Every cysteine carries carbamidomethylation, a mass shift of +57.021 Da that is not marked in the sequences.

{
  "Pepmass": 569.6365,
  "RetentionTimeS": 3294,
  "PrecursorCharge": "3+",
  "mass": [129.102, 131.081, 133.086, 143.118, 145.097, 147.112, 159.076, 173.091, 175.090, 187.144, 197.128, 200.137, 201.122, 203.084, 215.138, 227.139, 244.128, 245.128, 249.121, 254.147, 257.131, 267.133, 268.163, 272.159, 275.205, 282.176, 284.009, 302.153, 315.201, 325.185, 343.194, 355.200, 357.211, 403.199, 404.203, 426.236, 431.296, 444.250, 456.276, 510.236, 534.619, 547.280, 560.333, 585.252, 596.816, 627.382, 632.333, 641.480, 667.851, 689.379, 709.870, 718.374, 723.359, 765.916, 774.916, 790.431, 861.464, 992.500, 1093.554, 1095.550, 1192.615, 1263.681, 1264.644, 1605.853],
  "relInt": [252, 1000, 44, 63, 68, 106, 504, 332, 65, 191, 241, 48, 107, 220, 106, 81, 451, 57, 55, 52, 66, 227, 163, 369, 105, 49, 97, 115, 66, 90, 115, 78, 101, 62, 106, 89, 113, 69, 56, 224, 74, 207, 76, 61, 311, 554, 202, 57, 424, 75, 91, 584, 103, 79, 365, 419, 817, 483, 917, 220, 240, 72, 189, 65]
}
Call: SALTAAVTMATEEGVKK
How sure: 99%
Precursor error: -2.6 ppm
Share of listed intensity explained: 77%
Bonds covered: 14 of 16
Protein: Glucocorticoid modulatory element-binding protein 1 (GMEB1, Q9Y692)
Protein positions: 231-247
Species: Homo sapiens
Precursor neutral mass: 1705.888 Da
Stretches of unproven order: S1-A2, G14-V15
Fragment ions: 129.102: y1-H2O, 131.081: a2, 145.097: internal-TA-CO, 147.112: y1, 159.076: b2, 173.091: internal-TA, 175.090: internal-MA-CO, 187.144: internal-LT-CO, 197.128: internal-LT-H2O, 201.122: internal-VT, 203.084: internal-MA, 215.138: internal-LT, 244.128: internal-TAA, 254.147: b3-H2O, 272.159: b3, 275.205: y2, 343.194: internal-TAAV, 355.200: b4-H2O, 357.211: internal-ALTA, 403.199: internal-AVTM, 426.236: b5-H2O, 431.296: y4, 444.250: b5, 547.280: y10²⁺, 560.333: y5, 596.816: y11²⁺, 632.333: y12²⁺, 667.851: y13²⁺, 689.379: y6, 709.870: y14-NH3²⁺, 718.374: y14²⁺, 765.916: y15-H2O²⁺, 774.916: y15²⁺, 790.431: y7, 861.464: y8, 992.500: y9, 1093.554: y10, 1192.615: y11

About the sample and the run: Taxon: Homo sapiens. Fragmentation = HCD.